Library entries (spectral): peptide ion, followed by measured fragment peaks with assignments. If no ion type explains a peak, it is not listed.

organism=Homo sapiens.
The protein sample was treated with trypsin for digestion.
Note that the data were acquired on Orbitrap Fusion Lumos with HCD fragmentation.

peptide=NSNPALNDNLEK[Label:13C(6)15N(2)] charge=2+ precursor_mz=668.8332
	137.117: 6 y1-H2O
	155.127: 6 y1
	174.088: 9 a2
	185.056: 9 b2-NH3
	202.083: 35 b2
	298.116: 6 b3-H2O
	299.101: 6 b3-NH3
	316.127: 11 b3
	511.278: 31 y9(2+)
	626.325: 8 y5
	740.369: 22 y6
	853.452: 29 y7
	924.490: 20 y8
	1021.542: 100 y9
	1036.462: 6 b10-NH3
	1135.584: 10 y10
Match confidence: 99%

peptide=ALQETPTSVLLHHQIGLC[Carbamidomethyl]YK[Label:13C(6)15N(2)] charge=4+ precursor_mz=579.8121
	136.075: 43 Imm-Y
	157.133: 100 a2
	185.128: 40 b2
	318.191: 27 y2
	582.301: 32 y9(2+)
	591.992: 51 y15(3+)
	638.840: 25 y10(2+)
	648.331: 27 y5
	695.382: 40 y11(2+)
	705.374: 46 b13-H2O(2+)
	761.418: 28 y6
	788.434: 53 y13(2+)
	838.961: 35 y14(2+)
	887.491: 73 y15(2+)
	938.014: 25 y16(2+)
	1026.535: 36 y8
Match confidence: 99%

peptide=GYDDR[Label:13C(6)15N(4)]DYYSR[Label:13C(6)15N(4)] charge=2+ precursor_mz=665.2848
	136.075: 64 Imm-Y
	185.127: 24 y1
	193.097: 30 a2
	440.215: 43 y6(2+)
	497.729: 100 y7(2+)
	598.286: 36 y4
	656.285: 37 parent-H2O(2+)
	732.287: 32 b6
	895.347: 12 b7
	1058.401: 11 b8
	1145.440: 14 b9
Match confidence: 99%

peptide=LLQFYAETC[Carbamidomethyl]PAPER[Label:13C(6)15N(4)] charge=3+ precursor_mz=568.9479
	120.080: 8 Imm-F
	133.043: 15 Imm-C(cam)
	136.075: 17 Imm-Y
	185.127: 14 y1
	199.180: 14 a2
	227.175: 6 b2
	290.160: 11 y5(2+)
	355.234: 9 b3
	411.223: 23 y3
	482.260: 6 y4
	579.314: 100 y5
	739.345: 10 y6
	840.396: 5 y7
Match confidence: 99%